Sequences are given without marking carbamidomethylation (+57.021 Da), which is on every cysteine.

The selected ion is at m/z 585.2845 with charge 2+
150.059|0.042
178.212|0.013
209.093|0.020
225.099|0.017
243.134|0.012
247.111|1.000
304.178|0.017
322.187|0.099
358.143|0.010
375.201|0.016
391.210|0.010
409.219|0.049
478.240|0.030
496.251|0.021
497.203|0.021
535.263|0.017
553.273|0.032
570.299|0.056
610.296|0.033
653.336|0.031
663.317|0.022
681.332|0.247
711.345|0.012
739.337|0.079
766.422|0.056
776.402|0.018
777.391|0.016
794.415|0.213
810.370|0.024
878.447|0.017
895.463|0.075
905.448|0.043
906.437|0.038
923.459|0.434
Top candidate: ALHSSGQLEPM
How sure: almost certain, 99%
Formula: C49H80N14O17S
Cleavages seen: 8 of 10
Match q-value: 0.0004
Protein: Glutaredoxin-2, mitochondrial (LOC113492949, A0A7E5VE04)
Position in protein: 102-112
Taxon: Trichoplusia ni
Measured neutral mass: 1168.554 Da
Residues the ladder does not order: A1-H3
Peak labels: 150.059 -> y1+, 225.099 -> internal HS, 243.134 -> internal LE, 247.111 -> y2+, 304.178 -> b3-H2O+, 322.187 -> b3+, 358.143 -> y3-H2O+, 391.210 -> b4-H2O+, 409.219 -> b4+, 478.240 -> b5-H2O+, 496.251 -> b5+, 535.263 -> b6-H2O+, 553.273 -> b6+, 653.336 -> a7+, 663.317 -> b7-H2O+, 681.332 -> b7+, 766.422 -> a8+, 776.402 -> b8-H2O+, 777.391 -> b8-NH3+, 794.415 -> b8+, 895.463 -> a9+, 905.448 -> b9-H2O+, 906.437 -> b9-NH3+, 923.459 -> b9+

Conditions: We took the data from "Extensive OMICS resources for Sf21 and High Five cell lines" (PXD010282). The study's record names Spodoptera frugiperda and Trichoplusia ni. Conditions of this sample: strain: High Five; material: cells; extract: tryptic peptides, high pH reversed-phase prefractionated; method: MaxQuant Andromeda peak list, HCD FTMS. The peptides come from proteins digested with trypsin. Peaks come from MaxQuant's processed lists, in which most multiply charged fragments are given as 1+.